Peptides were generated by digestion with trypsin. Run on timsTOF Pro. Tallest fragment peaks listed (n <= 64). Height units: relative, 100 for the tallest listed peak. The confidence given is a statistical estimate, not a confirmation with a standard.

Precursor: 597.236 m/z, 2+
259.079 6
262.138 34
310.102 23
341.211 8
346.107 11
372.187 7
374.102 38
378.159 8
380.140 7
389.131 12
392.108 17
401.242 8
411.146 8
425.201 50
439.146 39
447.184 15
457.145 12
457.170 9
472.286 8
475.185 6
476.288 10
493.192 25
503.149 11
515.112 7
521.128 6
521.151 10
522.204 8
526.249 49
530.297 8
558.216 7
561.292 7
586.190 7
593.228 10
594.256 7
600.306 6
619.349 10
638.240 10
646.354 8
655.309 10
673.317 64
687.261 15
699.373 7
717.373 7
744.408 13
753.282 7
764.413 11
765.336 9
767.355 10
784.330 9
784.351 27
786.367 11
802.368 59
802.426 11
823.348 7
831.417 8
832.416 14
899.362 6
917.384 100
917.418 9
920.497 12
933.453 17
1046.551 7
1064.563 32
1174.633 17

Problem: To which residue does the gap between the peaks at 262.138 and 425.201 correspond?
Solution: gap=163.063; residue=tyrosine (Y); residue mass=163.063

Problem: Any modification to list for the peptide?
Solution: Yes. Modification(s): oxidation on M2.

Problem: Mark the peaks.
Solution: y2 = 262.138 | y3 = 425.201 | y4 = 526.249 | y5 = 673.317 | y6 = 802.368 | y7 = 917.384 | b3 = 392.108 | b4 = 521.151 | y5-H2O = 655.309 | y6-H2O = 784.351 | b3-H2O = 374.102 | b4-H2O = 503.149 | DEFT internal = 493.192

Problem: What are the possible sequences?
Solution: EM[+15.9949]DEFTYDK
Reliability: confident, 99%
Lower-ranked matches: -

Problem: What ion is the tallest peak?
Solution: You are looking at y7 at m/z 917.384, which corresponds to the last 7 residues (DEFTYDK), charge 1+.